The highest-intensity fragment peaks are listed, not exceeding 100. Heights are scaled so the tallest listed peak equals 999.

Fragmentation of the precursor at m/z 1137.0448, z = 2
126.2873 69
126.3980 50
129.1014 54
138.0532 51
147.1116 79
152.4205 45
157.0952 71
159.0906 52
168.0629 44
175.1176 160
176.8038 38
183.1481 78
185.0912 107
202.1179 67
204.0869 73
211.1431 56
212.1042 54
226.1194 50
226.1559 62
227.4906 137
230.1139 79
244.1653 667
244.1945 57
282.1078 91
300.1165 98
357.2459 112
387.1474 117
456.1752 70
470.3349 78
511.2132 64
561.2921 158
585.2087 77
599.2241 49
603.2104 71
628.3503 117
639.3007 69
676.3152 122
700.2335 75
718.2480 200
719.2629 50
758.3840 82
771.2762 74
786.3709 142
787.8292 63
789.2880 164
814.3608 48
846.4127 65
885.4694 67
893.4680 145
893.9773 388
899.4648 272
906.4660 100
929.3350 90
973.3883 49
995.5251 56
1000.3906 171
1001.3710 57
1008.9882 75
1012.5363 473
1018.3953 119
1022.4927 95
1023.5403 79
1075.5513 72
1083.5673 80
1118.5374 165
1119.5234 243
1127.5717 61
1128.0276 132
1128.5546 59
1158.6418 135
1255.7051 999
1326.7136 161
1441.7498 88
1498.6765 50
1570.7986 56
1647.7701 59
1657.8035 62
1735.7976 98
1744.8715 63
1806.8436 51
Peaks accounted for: 147.1116: y1 | 244.1653: y2 | 357.2459: y3 | 470.3349: y4 | 1158.6418: y10 | 1255.7051: y11 | 628.3503: y11^2 | 1441.7498: y13 | 1570.7986: y14 | 1744.8715: y16 | 1022.4927: y19^2 | 230.1139: b2 | 1018.3953: b10 | 129.1014: y1-H2O | 226.1559: y2-H2O | 212.1042: b2-H2O | 511.2132: b5-H2O | 599.2241: b6-NH3 | 929.3350: b9-H2O | 1000.3906: b10-H2O | 1001.3710: b10-NH3 | 202.1179: a2 | 1128.0276: precursor-H2O^2 | 1128.5546: precursor-NH3^2 | 282.1078: internal-PSD-H2O | 300.1165: internal-PSD | 387.1474: internal-PSDS
Match: QTPSDSSEDAPPTTQNFIIPK (99%)
Mods: none; Chemical formula: C98H153N25O37; Theoretical neutral mass: 2272.0859 Da; Explained intensity: 41%; Backbone bonds with an ion: 10 of 20; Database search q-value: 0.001; Source protein: Serine/threonine-protein phosphatase 2A activator (PTPA, Q2KJ44); Order not fixed by the main ion series: Q1-T2, P3-D5, D9-A10, P12-F17

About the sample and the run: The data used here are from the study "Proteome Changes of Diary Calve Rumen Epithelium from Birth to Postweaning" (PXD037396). The sample was prepared from Bos taurus. Sample conditions: strain: Holstein; material: rumen epithelium. Enzyme: trypsin. MS/MS on Q Exactive HF, fragmentation by HCD.